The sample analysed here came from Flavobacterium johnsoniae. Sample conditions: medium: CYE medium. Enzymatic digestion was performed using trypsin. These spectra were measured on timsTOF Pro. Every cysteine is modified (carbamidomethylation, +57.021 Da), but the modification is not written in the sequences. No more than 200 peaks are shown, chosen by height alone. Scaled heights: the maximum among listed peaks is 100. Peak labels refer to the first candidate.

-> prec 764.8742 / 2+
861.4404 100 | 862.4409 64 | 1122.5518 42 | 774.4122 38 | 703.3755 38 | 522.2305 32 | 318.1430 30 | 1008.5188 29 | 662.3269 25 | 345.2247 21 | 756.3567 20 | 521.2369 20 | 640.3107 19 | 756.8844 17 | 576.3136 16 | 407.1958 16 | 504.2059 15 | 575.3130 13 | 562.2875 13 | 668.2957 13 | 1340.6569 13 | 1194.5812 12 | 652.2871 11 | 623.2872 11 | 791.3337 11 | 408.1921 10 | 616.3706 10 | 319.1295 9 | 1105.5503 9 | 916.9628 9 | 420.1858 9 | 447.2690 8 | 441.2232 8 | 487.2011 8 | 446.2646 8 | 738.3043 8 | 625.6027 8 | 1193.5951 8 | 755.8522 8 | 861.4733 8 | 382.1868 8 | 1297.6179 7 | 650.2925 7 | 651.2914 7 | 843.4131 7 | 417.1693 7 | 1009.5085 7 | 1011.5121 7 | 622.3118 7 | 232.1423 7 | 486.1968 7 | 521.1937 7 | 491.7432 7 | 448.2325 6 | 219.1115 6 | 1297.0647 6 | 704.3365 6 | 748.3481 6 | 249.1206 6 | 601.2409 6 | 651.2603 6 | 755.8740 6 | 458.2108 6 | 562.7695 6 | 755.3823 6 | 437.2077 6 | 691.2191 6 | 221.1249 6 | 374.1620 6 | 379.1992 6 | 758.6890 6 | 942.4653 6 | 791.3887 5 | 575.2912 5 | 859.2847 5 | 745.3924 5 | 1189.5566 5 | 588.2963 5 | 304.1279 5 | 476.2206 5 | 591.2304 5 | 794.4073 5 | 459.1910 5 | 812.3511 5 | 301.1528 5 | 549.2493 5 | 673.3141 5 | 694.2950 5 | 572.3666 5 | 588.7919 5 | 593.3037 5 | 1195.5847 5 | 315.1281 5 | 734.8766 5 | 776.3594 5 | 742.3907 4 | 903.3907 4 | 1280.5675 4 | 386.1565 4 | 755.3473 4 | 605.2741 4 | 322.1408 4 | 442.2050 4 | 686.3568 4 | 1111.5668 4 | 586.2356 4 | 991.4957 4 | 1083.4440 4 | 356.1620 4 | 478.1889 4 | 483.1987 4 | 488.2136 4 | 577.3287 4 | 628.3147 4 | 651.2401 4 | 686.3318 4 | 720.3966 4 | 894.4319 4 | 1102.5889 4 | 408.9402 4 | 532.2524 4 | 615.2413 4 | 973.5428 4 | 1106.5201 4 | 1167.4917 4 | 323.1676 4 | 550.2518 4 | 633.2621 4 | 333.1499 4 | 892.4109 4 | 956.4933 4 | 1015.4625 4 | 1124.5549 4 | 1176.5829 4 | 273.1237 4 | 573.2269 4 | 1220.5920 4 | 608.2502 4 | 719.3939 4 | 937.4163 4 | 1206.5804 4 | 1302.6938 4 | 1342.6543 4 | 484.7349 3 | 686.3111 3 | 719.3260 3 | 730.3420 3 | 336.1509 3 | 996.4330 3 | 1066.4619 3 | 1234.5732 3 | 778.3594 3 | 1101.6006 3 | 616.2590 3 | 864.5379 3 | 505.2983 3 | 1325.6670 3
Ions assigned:
y2: 232.1423
y3: 345.2247
y4: 446.2646
y5: 575.3130
y6: 703.3755
y7: 774.4122
y8: 861.4404
y9: 1008.5188
y10: 1122.5518
y11: 1193.5951
y12: 1340.6569
b3: 336.1509
b4: 407.1958
b5: 521.2369
b6: 668.2957
b7: 755.3473
b12: 1297.6179
y6-NH3: 686.3568
y7-NH3^2: 379.1992
y9-NH3: 991.4957
y10-NH3: 1105.5503
y11-NH3: 1176.5829
y11-H2O^2: 588.2963
y12-NH3^2: 662.3269
b3-H2O: 318.1430
b5-NH3: 504.2059
b6-H2O: 650.2925
b7-NH3: 738.3043
b9-NH3: 937.4163
b10-NH3: 1066.4619
b11-NH3: 1167.4917
b12-NH3: 1280.5675
a6: 640.3107
precursor-H2O^2: 755.8740
precursor-NH3^2: 756.3567
int. FA: 219.1115
int. ANFS: 420.1858
y8 13C: 862.4409
Proposed sequence: STFANFSAQETLGR
Conf.: confident, 99%
Other contenders: nothing close
Elemental formula: C66H101N19O23
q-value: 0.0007
Source protein: SusC-like TonB-dependent receptor (Fjoh_0403, A5FMY7)
Observed mass: 1527.734 Da
Order taken from the database: S1-T2, G13-R14